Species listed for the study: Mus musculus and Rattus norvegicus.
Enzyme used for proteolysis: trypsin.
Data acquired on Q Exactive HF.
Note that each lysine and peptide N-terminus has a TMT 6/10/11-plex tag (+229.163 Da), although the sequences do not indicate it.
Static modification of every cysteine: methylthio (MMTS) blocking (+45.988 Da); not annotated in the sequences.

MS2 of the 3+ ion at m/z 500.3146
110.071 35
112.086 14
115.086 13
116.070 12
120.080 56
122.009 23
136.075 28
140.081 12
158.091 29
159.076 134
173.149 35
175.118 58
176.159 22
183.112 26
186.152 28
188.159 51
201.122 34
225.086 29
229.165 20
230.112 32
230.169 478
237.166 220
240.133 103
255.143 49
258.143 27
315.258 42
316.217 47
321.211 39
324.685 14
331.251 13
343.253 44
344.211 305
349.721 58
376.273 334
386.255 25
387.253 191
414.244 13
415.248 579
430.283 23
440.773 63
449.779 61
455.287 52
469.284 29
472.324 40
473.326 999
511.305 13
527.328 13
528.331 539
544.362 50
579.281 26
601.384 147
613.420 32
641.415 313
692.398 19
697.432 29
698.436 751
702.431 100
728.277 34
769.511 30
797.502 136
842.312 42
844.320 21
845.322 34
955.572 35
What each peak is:
- y1, 376.27
- y2, 473.33
- y2²⁺, 237.17
- y3, 544.36
- y4, 601.38
- y5, 702.43
- b1, 344.21
- b2, 415.25
- b3, 528.33
- b4, 641.42
- b5, 698.44
- b6, 797.50
- b8, 955.57
- b3-NH3, 511.31
- a1, 316.22
- a2, 387.25
- a4, 613.42
- a6, 769.51
- internal TG, 159.08
- internal VT-H2O, 183.11
- internal VT, 201.12
- internal TGA, 230.11
- internal GVT-H2O, 240.13
- internal GVT, 258.14
- intact tag, 230.17
Rank 1: NALLGVTGAPK
How sure: high
Mods: only the fixed ones
Molecular formula: C62[13C]8H121N15[15N]2O18
Error: -4.3 ppm
Observed mass: 1497.922 Da
Order not fixed by the main ion series: none